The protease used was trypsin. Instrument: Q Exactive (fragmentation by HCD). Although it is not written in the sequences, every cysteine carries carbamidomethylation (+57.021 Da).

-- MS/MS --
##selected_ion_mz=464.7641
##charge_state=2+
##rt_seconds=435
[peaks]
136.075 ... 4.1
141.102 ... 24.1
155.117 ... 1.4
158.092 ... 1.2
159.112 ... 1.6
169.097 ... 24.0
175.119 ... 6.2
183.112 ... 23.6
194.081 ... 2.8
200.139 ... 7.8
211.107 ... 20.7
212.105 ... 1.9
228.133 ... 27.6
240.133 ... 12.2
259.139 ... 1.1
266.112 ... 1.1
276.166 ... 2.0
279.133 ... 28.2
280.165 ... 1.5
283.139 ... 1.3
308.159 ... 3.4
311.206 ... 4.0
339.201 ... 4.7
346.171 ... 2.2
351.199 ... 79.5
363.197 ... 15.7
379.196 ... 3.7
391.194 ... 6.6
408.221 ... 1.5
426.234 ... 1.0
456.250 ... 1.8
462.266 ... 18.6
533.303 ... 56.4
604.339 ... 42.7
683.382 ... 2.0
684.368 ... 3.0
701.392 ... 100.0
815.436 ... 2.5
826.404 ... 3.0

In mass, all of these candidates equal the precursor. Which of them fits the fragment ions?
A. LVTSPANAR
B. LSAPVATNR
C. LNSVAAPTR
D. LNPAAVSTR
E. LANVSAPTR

Option D. The b and y ions that match come to 5 for A, 3 for B, 7 for C, 11 for D and 4 for E.

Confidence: 0.99
Peak labels: y1 = 175.119; y2 = 276.166; y3 = 363.197; y4 = 462.266; y5 = 533.303; y6 = 604.339; y7 = 701.392; y7++ = 351.199; y8 = 815.436; y8++ = 408.221; b2 = 228.133; y1-NH3 = 158.092; y2-NH3 = 259.139; y3-NH3 = 346.171; y7-H2O = 683.382; y7-NH3 = 684.368; b2-NH3 = 211.107; b3-NH3 = 308.159; b4-NH3 = 379.196; a2 = 200.139; precursor-NH3++ = 456.250; PA-CO internal = 141.102; PA internal = 169.097; PAA internal = 240.133; NPA internal = 283.139; PAAV internal = 339.201; PAAVS internal = 426.234